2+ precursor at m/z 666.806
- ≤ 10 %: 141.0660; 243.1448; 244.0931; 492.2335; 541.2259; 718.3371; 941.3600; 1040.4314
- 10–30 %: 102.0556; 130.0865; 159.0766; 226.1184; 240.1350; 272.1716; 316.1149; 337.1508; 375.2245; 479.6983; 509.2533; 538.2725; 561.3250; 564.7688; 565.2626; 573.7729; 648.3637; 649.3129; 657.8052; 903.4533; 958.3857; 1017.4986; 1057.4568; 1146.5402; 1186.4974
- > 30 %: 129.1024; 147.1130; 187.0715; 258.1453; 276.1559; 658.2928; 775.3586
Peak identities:
y1 +K: 147.1130
y2 +E: 276.1559
y3 +V: 375.2245
y6 +NND: 718.3371
y7 +G: 775.3586
y8 +K: 903.4533
y9 +N: 1017.4986
y9²⁺: 509.2533
y10 +E: 1146.5402
y10²⁺: 573.7729
b2 +GE: 187.0715
b3 +E: 316.1149
b9: 958.3857
b9²⁺: 479.6983
b10 +V: 1057.4568
b11 +E: 1186.4974
y1-H2O: 129.1024
y1-NH3: 130.0865
y2-H2O: 258.1453
y10-H2O²⁺: 564.7688
y10-NH3²⁺: 565.2626
b5-NH3: 541.2259
b9-NH3: 941.3600
b10-NH3: 1040.4314
a2: 159.0766
precursor-H2O²⁺: 657.8052
precursor-NH3²⁺: 658.2928
int. NK: 243.1448
int. EN: 244.0931
E immonium: 102.0556
Best candidate: GEENKGNNDVEK
Assignment confidence: near certain
Also possible: n/a
Modifications: none
Formula: C52H85N17O24
Theoretical neutral mass: 1331.5953 Da
Explained intensity: 87%
Stretches of unproven order: G1-E2, N7-D9

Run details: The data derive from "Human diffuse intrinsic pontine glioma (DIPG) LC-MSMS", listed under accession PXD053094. Species sampled: Homo sapiens. The sample: material: anti-Flag immunoprecipitate from whole-cell lysate; extract: Flag affinity pull-down, SDS-PAGE gel bands. The peptides result from digestion with trypsin. Which instrument and fragmentation? Q Exactive HF and HCD.